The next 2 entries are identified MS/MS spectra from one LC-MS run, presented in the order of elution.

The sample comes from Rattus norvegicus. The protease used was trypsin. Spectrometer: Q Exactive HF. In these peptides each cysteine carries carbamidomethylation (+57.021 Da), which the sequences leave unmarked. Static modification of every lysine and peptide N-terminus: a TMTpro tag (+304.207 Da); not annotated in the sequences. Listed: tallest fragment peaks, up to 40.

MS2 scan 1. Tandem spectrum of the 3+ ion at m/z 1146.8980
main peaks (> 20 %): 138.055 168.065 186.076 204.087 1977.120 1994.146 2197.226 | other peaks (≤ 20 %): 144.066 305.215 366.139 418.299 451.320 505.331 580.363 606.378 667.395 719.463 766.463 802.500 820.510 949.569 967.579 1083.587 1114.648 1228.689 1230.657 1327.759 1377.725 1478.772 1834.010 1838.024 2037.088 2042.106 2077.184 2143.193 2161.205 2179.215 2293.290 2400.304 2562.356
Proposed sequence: ISTLTFFNVSEK, glycosylated (about 1445 Da of glycan, composition uncertain)
Chance of being right: 90%
Lower-ranked matches: none found
Interpreted peaks:
ion	m/z
Y1	2197.226
oxonium HexNAc	204.087
oxonium HexNAc fragment	138.055
Y0	1994.146
oxonium HexNAc-H2O	186.076
oxonium HexNAc-2H2O	168.065
Y2	2400.304
y3	667.395
oxonium HexNAc fragment	144.066
b5	820.510
b1	418.299
y1	451.320
b4	719.463
oxonium HexHexNAc	366.139
b9	1327.759
b7	1114.648
b6	967.579
y4	766.463
b6-H2O	949.569
b3	606.378
y2	580.363
b8	1228.689
Y3	2562.356
b5-H2O	802.500
whole tag	305.215
b2	505.331

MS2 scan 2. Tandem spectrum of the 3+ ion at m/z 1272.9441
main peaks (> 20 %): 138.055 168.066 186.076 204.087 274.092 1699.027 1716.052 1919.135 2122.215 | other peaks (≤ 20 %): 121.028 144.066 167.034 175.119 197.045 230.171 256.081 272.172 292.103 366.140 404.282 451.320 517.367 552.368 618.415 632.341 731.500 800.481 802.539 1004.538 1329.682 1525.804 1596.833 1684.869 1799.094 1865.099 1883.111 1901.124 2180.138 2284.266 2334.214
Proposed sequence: VLTLANFTTK with an N-glycan of about 2101 Da, composition not settled
Chance of being right: 90%
Lower-ranked matches: none found
Interpreted peaks:
ion	m/z
oxonium HexNAc	204.087
Y1	1919.135
oxonium HexNAc fragment	138.055
oxonium NeuAc-H2O	274.092
Y2	2122.215
oxonium HexNAc-H2O	186.076
Y0	1716.052
oxonium HexNAc-2H2O	168.066
oxonium HexHexNAc	366.140
Y3	2284.266
oxonium HexNAc fragment	144.066
oxonium NeuAc	292.103
y1	451.320
b1	404.282
b5	802.539
b3	618.415
b4	731.500
b2	517.367
y2	552.368
y4	800.481